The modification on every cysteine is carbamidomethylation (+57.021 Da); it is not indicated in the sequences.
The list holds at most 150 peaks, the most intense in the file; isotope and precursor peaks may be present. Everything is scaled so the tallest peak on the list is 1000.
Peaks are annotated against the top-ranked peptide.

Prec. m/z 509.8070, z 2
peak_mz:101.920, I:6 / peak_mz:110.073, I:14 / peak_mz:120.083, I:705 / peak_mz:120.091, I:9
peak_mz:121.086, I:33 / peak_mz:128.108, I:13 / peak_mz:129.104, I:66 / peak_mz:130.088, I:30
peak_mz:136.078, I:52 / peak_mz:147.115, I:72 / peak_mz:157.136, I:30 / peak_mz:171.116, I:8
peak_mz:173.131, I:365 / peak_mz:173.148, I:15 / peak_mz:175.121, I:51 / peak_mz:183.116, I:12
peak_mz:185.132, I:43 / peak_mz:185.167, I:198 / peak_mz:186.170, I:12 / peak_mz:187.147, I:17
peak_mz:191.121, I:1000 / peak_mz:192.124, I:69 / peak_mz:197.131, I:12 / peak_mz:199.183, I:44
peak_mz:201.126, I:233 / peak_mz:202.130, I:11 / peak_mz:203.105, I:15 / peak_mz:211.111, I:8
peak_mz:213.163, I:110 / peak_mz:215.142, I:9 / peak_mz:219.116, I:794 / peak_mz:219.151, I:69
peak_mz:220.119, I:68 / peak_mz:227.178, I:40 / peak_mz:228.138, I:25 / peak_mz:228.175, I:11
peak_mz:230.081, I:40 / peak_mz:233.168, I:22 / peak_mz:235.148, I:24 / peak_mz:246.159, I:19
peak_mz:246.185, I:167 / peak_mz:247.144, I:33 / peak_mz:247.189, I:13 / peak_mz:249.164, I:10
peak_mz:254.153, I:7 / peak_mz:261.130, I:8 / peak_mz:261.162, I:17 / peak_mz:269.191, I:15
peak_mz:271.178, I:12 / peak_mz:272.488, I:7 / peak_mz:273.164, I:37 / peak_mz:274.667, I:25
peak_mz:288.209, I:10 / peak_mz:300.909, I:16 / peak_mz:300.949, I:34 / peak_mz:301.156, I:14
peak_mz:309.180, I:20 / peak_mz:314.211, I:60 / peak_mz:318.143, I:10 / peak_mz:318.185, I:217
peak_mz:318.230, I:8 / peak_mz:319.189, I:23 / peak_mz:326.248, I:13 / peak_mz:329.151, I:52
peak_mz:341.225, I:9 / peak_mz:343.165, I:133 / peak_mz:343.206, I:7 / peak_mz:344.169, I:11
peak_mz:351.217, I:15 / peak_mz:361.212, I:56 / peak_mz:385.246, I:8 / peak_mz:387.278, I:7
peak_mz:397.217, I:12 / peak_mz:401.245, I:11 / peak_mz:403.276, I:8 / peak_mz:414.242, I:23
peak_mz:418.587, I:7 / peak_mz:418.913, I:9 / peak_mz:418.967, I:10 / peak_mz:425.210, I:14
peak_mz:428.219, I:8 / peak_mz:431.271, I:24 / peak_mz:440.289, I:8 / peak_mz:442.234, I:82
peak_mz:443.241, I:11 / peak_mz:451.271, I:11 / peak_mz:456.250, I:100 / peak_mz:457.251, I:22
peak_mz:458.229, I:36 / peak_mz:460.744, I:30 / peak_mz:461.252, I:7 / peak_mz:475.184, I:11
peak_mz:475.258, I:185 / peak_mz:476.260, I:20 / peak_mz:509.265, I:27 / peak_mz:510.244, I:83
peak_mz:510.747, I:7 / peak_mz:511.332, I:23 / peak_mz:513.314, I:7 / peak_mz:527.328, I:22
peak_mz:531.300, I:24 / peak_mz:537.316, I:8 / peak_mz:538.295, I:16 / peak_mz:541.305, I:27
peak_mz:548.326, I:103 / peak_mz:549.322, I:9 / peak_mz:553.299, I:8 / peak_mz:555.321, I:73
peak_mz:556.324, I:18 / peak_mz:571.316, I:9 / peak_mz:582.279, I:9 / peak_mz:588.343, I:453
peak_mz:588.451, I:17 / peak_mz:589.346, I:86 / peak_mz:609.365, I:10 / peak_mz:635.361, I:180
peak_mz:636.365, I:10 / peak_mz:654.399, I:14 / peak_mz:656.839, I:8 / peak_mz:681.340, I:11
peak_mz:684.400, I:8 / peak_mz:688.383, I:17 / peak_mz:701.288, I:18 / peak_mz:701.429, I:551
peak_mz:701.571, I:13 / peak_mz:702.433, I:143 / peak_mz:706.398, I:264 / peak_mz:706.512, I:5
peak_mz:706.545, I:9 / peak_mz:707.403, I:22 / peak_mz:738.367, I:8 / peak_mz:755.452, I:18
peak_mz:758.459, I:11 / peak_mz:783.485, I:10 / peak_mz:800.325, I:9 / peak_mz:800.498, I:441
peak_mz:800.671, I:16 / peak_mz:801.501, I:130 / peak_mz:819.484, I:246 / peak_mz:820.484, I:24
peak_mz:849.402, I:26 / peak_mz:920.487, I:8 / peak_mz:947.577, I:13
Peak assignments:
ion	m/z
imm. F	120.083
imm. F iso1	121.086
y1-H2O	129.104
y1-NH3	130.088
y1	147.115
internal VI-CO	185.167
internal VI-CO iso1	186.170
a2	191.121
a2 iso1	192.124
internal II-CO	199.183
internal VI	213.163
b2	219.116
b2 iso1	220.119
internal II	227.178
internal IN	228.138
y2-H2O	228.175
internal ND	230.081
y2	246.185
y2 iso1	247.189
b3	318.185
b3 iso1	319.189
internal VII	326.248
internal NDV	329.151
internal IIN	341.225
internal IND	343.165
y3-H2O	343.206
internal IND iso1	344.169
y6^2	351.217
y3	361.212
a4	403.276
b4	431.271
internal VIIN	440.289
internal INDV	442.234
internal INDV iso1	443.241
internal IIND	456.250
internal IIND iso1	457.251
y4-NH3	458.229
y4	475.258
y4 iso1	476.260
y5-NH3	571.316
y5	588.343
y5 iso1	589.346
y6-NH3	684.400
y6	701.429
y6 iso1	702.433
y7	800.498
y7 iso1	801.501
y8	947.577
First choice: AFVIINDVK - almost certain, 99%
Modifications: none; Molecular formula: C48H79N11O13; Monoisotopic mass: 1017.5859 Da; Precursor error: +13.3 ppm; Protein: Efflux transporter (yxkD, A0A1D2KND6); Precursor neutral mass: 1017.599 Da; Stretches of unproven order: none
Another precursor seems to contribute: SLLASPYLR, charge 2, m/z 510.31; its peaks: y1 175.121, b2 201.126, y2 288.209, b3 314.211, y3 451.271, y4 548.326, y5 635.361, y6 706.398, y7 819.484

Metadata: Cleavage enzyme: trypsin. The mass spectrometer used was Q Exactive HF-X, with HCD as the fragmentation method.